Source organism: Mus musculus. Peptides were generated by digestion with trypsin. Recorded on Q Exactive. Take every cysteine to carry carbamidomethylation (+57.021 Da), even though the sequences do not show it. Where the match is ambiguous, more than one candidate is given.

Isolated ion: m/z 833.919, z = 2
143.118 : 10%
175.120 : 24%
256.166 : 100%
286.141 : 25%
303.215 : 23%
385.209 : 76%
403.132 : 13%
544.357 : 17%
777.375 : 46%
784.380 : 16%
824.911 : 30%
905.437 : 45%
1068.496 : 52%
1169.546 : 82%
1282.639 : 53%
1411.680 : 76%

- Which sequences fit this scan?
  VK[Formyl]ELTYQTEEDRK (90%)

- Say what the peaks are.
  256.166: b2, 1169.546: y9, 385.209: b3, 1411.680: y11, 1282.639: y10, 1068.496: y8, 777.375: y6, 905.437: y7, 824.911: parent-H2O^2, 286.141: internal K[Formyl]E, 303.215: y2, 784.380: y12^2

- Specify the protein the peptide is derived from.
  Myosin-2 (Myh2, G3UW82), residues 1854 to 1866 (shared; other genes: 4).

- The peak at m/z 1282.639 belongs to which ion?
  The ion observed at m/z 1282.639 is y10. It represents the last 10 residues (LTYQTEEDRK), charge 1+.

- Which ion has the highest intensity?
  The peak at m/z 256.166 comes from b2, that is, the first 2 residues (VK), charge 1+.